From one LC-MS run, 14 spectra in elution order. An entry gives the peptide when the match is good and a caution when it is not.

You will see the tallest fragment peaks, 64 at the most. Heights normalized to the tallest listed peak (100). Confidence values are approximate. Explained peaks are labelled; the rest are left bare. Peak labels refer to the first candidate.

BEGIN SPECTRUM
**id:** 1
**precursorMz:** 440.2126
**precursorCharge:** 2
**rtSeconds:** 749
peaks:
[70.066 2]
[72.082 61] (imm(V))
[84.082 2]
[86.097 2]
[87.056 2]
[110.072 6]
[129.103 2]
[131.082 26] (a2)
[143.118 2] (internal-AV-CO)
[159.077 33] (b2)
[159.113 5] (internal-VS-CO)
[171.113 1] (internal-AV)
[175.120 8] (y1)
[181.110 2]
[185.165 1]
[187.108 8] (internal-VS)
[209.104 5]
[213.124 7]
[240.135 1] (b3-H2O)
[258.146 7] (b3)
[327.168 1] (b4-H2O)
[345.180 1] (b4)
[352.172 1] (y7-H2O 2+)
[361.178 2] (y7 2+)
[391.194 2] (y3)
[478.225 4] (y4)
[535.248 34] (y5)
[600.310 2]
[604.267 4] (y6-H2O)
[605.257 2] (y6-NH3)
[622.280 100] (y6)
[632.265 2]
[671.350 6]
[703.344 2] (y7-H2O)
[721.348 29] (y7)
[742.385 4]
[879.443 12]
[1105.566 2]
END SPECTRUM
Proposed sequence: SAVSGSSER (confidence 0.99)

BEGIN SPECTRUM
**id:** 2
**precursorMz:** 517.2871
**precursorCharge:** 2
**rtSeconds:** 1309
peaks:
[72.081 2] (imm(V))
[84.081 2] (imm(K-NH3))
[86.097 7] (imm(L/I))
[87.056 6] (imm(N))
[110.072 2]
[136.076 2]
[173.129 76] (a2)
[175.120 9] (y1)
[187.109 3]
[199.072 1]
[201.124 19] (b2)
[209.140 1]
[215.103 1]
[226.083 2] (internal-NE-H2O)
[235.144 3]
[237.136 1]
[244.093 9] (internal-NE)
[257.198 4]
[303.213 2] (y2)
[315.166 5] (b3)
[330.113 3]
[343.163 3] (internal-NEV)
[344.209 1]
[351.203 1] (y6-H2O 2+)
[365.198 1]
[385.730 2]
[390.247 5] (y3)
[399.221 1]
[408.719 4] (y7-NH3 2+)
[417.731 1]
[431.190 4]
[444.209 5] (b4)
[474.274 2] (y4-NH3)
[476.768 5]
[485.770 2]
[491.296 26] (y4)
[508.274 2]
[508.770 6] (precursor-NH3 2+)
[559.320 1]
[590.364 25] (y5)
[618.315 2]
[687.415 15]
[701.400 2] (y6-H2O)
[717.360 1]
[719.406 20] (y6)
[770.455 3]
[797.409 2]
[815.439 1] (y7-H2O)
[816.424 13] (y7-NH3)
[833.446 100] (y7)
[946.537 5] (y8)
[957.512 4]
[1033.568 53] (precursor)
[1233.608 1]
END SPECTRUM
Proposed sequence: SINEVTSKR (confidence 0.99)

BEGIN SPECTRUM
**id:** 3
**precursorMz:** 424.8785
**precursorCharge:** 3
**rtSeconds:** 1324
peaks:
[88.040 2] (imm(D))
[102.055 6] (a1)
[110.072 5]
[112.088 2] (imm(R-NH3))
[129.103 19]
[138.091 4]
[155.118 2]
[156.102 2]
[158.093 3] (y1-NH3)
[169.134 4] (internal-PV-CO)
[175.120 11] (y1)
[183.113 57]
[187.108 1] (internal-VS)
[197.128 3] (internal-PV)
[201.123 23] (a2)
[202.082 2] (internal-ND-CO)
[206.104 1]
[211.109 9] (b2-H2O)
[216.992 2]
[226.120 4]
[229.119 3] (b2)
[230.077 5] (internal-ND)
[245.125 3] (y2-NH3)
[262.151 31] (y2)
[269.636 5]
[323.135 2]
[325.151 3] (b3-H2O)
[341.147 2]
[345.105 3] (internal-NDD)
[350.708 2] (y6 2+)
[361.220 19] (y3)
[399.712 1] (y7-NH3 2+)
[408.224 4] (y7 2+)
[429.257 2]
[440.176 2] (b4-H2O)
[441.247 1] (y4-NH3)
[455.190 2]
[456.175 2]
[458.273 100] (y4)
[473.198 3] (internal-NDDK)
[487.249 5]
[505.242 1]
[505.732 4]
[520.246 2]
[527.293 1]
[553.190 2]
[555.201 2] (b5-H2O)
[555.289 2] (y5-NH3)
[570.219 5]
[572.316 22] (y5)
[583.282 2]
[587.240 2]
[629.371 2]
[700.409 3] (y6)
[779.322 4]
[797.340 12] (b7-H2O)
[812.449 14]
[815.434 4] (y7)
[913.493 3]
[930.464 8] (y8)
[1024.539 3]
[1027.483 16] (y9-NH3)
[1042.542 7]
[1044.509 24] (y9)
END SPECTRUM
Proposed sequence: EVNDDKNPVSR (confidence 0.99)

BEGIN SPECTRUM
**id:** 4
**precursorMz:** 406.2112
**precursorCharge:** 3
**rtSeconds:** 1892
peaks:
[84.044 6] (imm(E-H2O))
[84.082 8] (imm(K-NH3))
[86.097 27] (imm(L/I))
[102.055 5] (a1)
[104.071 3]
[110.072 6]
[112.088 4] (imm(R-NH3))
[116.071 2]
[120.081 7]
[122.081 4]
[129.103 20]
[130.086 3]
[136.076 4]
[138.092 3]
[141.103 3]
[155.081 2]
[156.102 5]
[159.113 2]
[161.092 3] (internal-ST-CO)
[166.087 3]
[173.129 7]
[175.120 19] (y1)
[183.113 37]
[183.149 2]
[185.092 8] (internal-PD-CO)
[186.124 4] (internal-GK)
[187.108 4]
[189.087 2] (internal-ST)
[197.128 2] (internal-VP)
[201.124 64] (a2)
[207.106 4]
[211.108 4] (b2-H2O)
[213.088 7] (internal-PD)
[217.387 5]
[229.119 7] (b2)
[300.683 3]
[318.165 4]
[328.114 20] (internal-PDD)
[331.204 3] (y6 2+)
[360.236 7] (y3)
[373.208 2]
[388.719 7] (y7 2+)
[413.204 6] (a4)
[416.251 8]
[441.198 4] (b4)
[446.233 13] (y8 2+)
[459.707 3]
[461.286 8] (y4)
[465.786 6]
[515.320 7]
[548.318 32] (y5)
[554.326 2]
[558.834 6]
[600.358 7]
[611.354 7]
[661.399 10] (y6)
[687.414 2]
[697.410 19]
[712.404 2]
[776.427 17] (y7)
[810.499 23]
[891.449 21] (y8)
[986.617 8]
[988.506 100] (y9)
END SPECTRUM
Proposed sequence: EVPDDISTGKR (confidence 0.99)

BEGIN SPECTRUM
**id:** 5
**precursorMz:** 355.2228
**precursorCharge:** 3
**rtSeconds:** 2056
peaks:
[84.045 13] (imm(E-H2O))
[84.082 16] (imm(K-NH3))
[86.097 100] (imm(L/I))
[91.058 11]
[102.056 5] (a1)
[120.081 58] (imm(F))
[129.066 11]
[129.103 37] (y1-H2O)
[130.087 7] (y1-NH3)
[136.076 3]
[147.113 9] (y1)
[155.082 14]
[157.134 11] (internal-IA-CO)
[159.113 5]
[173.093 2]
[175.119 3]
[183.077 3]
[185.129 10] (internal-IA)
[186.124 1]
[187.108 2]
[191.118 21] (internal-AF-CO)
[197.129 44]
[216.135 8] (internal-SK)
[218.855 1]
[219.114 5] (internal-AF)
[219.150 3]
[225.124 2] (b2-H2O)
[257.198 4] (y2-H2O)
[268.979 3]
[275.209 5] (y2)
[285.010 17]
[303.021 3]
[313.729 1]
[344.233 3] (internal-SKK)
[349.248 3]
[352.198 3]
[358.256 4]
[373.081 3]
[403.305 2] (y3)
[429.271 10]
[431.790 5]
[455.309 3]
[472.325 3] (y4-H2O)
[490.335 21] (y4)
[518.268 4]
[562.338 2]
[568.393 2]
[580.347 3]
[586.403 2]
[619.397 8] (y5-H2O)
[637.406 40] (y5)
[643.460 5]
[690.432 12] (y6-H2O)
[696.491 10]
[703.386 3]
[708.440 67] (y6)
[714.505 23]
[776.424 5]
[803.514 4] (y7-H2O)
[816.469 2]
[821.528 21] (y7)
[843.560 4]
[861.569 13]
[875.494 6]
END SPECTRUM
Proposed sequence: EIIAFSKKK (confidence 0.99)

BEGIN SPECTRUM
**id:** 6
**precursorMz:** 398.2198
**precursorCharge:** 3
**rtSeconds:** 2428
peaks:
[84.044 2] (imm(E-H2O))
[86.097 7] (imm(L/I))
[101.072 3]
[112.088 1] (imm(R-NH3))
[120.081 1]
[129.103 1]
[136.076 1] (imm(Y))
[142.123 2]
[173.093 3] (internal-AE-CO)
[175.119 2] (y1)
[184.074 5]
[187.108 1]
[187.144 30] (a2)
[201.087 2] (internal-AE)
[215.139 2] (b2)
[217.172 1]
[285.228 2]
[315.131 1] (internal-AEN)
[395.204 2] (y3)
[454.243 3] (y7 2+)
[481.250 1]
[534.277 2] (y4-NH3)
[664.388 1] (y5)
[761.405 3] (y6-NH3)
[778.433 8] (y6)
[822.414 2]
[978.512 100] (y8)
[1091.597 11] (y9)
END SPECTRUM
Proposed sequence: TIAENIRYGR (confidence 0.99)

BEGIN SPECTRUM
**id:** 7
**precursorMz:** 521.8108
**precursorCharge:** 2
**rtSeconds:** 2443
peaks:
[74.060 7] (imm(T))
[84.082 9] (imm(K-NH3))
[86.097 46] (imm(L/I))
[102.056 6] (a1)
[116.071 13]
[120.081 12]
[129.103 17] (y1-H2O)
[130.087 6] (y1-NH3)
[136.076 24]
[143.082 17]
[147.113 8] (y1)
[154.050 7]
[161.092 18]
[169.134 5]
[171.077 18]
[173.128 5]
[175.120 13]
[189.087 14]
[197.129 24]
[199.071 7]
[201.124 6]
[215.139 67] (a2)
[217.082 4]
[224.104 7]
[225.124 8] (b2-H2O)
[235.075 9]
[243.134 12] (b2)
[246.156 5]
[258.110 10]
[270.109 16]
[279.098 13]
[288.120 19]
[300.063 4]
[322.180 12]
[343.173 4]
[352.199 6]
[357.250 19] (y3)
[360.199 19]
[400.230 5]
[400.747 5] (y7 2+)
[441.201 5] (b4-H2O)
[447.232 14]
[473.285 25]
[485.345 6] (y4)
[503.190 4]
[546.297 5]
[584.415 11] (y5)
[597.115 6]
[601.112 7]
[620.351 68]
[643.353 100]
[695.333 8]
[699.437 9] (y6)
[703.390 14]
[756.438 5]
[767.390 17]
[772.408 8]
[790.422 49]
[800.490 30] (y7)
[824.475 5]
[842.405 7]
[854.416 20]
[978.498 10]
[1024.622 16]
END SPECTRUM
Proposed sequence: EITDVKPLK (confidence 0.99)
Probably co-isolated: STSM[Oxidation]FINAR (2+), giving y1 175.12 | b2 189.09 | y2 246.16 | y3 360.20 | y4 473.29 | y5 620.35 | y6 767.39 | y7 854.42

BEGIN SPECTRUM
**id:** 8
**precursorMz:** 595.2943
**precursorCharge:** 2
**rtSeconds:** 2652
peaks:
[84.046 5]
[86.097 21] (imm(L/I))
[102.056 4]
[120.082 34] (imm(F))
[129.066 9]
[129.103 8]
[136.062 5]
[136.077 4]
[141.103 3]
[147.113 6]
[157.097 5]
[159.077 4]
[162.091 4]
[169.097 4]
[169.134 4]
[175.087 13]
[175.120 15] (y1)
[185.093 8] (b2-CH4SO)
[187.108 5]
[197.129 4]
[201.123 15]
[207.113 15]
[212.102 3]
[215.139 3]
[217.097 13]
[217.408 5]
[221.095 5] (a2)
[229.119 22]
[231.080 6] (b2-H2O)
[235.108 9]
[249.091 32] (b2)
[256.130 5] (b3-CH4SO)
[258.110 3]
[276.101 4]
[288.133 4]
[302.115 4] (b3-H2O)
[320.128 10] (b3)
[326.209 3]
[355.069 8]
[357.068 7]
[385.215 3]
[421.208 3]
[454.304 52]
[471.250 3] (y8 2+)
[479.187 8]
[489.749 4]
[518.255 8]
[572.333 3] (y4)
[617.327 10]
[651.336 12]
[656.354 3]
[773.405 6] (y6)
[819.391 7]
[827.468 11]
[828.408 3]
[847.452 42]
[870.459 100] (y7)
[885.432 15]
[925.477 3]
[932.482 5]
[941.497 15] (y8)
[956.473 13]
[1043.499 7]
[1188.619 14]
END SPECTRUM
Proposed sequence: M[Oxidation]TAPSNFLHR (confidence 0.99)

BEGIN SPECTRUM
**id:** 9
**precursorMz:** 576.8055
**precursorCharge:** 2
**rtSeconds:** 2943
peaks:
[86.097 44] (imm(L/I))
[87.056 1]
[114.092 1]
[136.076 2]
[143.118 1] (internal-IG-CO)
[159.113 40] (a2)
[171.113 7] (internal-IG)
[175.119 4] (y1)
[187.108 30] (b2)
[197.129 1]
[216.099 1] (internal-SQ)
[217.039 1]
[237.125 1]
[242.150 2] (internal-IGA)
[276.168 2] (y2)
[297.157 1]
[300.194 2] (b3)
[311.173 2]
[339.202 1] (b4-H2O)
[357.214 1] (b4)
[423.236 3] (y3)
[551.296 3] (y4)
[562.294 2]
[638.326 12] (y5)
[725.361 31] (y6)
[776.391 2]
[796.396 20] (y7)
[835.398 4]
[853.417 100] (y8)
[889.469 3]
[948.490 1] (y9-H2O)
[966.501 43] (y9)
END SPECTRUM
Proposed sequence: SVIGASSQFTR (confidence 0.99)

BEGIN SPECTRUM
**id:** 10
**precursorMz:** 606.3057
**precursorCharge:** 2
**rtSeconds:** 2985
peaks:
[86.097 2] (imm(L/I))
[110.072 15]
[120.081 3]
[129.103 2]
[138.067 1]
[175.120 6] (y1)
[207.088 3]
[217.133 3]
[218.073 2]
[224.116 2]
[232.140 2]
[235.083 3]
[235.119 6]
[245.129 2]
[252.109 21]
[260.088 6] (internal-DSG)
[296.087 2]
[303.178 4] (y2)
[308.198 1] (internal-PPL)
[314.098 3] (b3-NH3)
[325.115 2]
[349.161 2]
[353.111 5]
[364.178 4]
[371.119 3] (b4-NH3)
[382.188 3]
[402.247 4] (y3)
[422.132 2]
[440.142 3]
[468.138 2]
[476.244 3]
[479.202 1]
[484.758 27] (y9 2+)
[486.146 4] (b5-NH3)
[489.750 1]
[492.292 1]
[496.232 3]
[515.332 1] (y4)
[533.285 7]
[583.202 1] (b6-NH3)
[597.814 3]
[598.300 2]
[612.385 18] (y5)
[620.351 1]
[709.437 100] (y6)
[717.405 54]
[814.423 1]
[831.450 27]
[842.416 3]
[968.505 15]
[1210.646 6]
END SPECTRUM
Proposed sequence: QDSGDPPLVQR (confidence 0.99)
Probably co-isolated: FPHNPQFIGR (2+), giving y2 232.14 | b2 245.13 | b3 382.19 | y4 492.29 | b4 496.23 | y5 620.35 | y6 717.41 | y7 831.45 | y8 968.51

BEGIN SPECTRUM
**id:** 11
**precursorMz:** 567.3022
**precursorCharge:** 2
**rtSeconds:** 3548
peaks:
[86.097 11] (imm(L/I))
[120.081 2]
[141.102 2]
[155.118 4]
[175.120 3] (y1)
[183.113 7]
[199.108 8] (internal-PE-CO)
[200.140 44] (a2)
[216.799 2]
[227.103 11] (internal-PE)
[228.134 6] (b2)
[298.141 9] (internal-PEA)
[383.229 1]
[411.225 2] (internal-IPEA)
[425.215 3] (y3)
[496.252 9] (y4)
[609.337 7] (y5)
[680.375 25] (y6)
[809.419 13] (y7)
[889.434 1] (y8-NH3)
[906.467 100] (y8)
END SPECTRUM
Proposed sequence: NIPEAIASYR (confidence 0.99)

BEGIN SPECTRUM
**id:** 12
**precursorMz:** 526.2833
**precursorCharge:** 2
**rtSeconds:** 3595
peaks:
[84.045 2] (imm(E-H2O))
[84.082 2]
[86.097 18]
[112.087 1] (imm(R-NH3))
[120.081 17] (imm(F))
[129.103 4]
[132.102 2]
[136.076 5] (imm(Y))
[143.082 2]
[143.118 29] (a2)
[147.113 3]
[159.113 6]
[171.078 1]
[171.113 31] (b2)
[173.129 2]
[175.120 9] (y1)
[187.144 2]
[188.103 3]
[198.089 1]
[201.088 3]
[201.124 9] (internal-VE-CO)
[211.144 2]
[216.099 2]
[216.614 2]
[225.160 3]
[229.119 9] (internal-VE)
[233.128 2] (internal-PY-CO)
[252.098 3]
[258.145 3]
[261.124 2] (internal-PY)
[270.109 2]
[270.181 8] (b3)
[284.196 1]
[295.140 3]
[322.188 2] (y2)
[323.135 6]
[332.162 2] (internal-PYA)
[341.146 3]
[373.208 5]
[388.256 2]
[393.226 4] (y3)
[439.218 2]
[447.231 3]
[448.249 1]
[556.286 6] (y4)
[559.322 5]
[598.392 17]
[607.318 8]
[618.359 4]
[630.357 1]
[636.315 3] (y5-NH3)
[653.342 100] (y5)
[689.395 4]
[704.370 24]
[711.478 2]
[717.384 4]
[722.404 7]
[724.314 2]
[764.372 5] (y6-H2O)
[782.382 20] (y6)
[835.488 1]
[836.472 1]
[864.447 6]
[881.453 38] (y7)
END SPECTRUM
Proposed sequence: AVVEPYAFR (confidence 0.99)

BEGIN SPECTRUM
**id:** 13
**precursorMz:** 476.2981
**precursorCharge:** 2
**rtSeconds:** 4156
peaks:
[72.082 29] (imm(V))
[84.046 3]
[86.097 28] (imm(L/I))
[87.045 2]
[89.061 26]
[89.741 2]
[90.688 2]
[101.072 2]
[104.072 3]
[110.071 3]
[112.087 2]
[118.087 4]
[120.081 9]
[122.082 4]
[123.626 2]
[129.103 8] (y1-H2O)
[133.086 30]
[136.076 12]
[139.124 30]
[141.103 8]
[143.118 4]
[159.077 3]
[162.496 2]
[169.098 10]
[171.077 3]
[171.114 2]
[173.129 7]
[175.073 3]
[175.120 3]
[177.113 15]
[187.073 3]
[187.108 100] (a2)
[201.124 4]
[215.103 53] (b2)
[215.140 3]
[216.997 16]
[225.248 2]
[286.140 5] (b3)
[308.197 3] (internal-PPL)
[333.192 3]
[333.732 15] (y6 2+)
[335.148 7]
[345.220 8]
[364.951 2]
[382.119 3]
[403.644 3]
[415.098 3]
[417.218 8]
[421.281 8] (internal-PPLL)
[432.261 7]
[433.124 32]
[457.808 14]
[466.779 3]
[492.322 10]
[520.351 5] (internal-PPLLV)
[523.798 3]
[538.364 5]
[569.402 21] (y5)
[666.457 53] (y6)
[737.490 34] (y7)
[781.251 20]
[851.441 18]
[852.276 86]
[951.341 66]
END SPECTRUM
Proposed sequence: DVAPPLLVK (confidence 0.80)

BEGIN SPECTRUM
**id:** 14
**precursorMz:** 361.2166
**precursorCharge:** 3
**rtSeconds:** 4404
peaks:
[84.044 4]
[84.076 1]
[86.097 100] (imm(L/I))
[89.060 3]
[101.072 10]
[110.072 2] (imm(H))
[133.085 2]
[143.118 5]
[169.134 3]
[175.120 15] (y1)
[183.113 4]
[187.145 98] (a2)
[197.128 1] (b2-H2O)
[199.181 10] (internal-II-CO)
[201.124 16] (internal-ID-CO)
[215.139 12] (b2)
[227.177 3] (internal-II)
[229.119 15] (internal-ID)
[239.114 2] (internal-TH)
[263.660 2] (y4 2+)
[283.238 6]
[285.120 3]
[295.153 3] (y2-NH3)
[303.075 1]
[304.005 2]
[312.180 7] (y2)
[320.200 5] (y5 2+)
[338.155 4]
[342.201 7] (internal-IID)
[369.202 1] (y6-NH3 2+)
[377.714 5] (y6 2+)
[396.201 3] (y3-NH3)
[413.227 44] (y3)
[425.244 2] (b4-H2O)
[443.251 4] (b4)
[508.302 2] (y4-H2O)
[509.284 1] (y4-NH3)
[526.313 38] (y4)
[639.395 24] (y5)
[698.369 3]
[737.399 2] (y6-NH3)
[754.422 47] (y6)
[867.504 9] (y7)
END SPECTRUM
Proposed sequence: TIIDIITHR (confidence 0.99)

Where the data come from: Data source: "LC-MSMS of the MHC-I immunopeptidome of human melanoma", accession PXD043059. The analysed material came from Homo sapiens. Conditions of this sample: extract: MHC class I immunoprecipitated peptides. Digestion enzyme: none used. Recorded on orbitrap.